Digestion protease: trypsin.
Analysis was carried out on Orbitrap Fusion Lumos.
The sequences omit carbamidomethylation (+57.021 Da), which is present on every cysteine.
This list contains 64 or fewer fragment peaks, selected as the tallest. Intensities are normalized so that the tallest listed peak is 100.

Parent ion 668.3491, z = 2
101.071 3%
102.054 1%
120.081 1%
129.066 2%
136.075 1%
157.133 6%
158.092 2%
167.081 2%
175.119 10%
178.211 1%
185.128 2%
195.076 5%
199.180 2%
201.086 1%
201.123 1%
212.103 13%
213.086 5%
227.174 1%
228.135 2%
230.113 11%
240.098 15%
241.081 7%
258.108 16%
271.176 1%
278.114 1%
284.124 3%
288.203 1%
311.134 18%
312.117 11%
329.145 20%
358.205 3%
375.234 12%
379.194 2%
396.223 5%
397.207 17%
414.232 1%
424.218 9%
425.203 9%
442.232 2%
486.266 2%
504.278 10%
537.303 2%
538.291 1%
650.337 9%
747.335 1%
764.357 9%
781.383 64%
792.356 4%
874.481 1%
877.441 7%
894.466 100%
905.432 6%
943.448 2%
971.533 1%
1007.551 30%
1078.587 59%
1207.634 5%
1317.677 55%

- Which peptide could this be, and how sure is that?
  QEAILNYESLR
Certainty: almost certain
Other candidates: n/a

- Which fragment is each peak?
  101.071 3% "a1+"
102.054 1% "imm(E)"
120.081 1% "?"
129.066 2% "?"
136.075 1% "imm(Y)"
157.133 6% "int(AI-CO)"
158.092 2% "y1-NH3+"
167.081 2% "?"
175.119 10% "y1+"
178.211 1% "?"
185.128 2% "int(AI)"
195.076 5% "?"
199.180 2% "int(IL-CO)"
201.086 1% "int(EA)"
201.123 1% "int(SL)"
212.103 13% "?"
213.086 5% "?"
227.174 1% "int(IL)"
228.135 2% "int(LN)"
230.113 11% "a2+"
240.098 15% "b2-H2O+"
241.081 7% "b2-NH3+"
258.108 16% "b2+"
271.176 1% "y2-NH3+"
278.114 1% "int(NY)"
284.124 3% "?"
288.203 1% "y2+"
311.134 18% "b3-H2O+"
312.117 11% "b3-NH3+"
329.145 20% "b3+"
358.205 3% "y3-NH3+"
375.234 12% "y3+"
379.194 2% "?"
396.223 5% "?"
397.207 17% "?"
414.232 1% "a4+"
424.218 9% "b4-H2O+"
425.203 9% "b4-NH3+"
442.232 2% "b4+"
486.266 2% "y4-H2O+"
504.278 10% "y4+"
537.303 2% "b5-H2O+"
538.291 1% "b5-NH3+"
650.337 9% "?"
747.335 1% "?"
764.357 9% "y6-NH3+"
781.383 64% "y6+"
792.356 4% "?"
874.481 1% "?"
877.441 7% "y7-NH3+"
894.466 100% "y7+"
905.432 6% "?"
943.448 2% "b8-H2O+"
971.533 1% "?"
1007.551 30% "y8+"
1078.587 59% "y9+"
1207.634 5% "y10+"
1317.677 55% "?"

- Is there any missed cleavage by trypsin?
  No site was missed.

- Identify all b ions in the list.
  b2, b3 and b4.